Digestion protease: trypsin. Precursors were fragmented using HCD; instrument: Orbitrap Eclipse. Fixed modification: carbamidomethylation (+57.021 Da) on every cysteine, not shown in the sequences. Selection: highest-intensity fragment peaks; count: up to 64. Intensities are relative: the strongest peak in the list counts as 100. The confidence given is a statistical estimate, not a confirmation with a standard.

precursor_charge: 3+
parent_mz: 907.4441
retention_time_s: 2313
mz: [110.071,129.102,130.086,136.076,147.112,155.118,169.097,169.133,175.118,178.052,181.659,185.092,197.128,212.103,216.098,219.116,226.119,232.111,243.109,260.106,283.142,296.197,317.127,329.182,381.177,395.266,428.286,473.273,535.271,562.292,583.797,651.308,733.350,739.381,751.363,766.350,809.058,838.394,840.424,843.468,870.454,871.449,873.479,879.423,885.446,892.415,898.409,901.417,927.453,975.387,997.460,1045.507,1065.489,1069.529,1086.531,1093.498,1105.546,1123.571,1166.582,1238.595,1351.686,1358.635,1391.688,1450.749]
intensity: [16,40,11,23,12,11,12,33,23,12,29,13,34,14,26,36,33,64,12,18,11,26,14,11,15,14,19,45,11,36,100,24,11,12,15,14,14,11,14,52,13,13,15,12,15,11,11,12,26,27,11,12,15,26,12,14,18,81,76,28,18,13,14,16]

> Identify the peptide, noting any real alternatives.
CVGSENQAEPVVVLDPVSTHEPQTK [very high]

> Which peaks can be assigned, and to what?
110.071: immonium H, 129.102: y1-H2O, 130.086: y1-NH3, 147.112: y1, 232.111: a2, 260.106: b2, 296.197: internal PVV, 317.127: b3, 395.266: internal PVVV, 473.273: y4, 562.292: y10^2, 651.308: internal PVSTHE, 739.381: y6, 840.424: y7, 873.479: y16^2, 927.453: y8, 975.387: b9, 1105.546: y10-H2O, 1123.571: y10, 1238.595: y11, 1351.686: y12, 1450.749: y13

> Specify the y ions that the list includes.
y1, y4, y6, y7, y8, y10, y11, y12, y13 and y16.

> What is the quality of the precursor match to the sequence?
m/z calculated: 907.4447. Resulting error: -0.7 ppm.